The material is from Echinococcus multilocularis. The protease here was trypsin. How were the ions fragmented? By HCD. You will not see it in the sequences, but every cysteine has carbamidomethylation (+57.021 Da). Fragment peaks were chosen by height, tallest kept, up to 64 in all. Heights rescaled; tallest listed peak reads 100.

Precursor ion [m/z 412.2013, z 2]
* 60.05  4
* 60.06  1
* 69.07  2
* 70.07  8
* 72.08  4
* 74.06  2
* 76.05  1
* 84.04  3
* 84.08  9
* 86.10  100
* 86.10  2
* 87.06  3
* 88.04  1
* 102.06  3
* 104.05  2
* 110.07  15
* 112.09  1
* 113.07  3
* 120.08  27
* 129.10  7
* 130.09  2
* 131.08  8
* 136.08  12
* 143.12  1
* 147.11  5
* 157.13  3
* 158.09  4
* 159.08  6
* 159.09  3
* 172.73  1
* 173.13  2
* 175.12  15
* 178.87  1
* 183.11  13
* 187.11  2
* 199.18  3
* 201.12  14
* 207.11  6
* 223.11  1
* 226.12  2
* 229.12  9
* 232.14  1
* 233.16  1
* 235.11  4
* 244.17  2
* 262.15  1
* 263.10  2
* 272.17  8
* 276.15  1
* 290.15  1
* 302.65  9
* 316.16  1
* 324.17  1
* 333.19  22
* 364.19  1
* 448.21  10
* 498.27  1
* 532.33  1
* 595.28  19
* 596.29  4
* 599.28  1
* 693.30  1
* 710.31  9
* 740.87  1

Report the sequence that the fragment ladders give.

Neutral precursor mass: 822.388 Da, from m/z 412.2013 at charge 2+.

y series, C-terminal residue first, counted from water plus a proton (19.018):
y1 175.12: +156.10 = R
y3 333.19: +158.07 = a gap that could be A + S, or G + T
y4 448.21: +115.02 = D
y5 595.28: +147.07 = F
y6 710.31: +115.03 = D
Subtract the last y ion from the whole peptide (MH+): 113.09 = L/I

Partial sequence: LDFD[158.07]R. L stands for leucine or isoleucine, which have the same mass.

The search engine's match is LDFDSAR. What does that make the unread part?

SA accounts for the 158.07 gap (calc. 158.069).
The whole peptide comes to 822.387 Da, against 822.388 measured.

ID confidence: 99%
Peak identities:
immonium L/I 86.10
immonium F 120.08
y(3) 333.19
y(5) 595.28
y(1) 175.12
a(2) 201.12
y(4) 448.21
b(2) 229.12
y(6) 710.31
internal SA-CO 131.08
internal SA 159.08
internal DF-CO 235.11
y(1)-NH3 158.09
immonium S 60.05
internal DF 263.10
y(3)-NH3 316.16
immonium D 88.04
immonium R-NH3 112.09